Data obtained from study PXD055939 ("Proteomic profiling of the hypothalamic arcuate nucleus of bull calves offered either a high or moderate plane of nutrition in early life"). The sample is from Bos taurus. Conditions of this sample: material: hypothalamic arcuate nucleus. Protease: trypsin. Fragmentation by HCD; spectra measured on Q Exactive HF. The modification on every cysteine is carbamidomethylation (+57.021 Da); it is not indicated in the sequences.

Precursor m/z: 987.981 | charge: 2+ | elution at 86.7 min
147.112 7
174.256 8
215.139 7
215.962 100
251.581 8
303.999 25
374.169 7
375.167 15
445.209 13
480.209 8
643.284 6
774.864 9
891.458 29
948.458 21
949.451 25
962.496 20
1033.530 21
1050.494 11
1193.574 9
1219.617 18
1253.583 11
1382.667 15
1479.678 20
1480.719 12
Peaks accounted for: 147.112 [y(1) +K]; 891.458 [y(8)]; 962.496 [y(9) +A]; 1033.530 [y(10) +A]; 1219.617 [y(11) +W]; 1382.667 [y(12) +Y]; 215.139 [b(2) +LT]; 480.209 [int. TSQY]
Putative IDs:
1. LTSQYYWAAPEAYLGNK [90%]
Source protein: Basement membrane-specific heparan sulfate proteoglycan core protein (LAMA1, F1MEG3); Protein positions: 567-583; Organism: Bos taurus